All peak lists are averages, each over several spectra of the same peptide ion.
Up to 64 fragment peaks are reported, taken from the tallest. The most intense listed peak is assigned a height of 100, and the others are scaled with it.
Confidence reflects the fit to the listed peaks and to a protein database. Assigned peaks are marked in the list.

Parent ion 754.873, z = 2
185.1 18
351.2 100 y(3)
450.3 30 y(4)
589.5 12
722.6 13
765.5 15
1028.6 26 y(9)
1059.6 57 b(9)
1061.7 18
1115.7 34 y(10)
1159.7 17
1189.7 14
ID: TEYSAHEQIVFGK - 0.90
Modified residues: none
Formula: C68H101N17O22
Backbone bonds with an ion: 4 of 12

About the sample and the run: In terms of species, the sample is from Zea mays. Fragmentation | HCD. Fragment masses are of low resolution, good to about 0.5 m/z.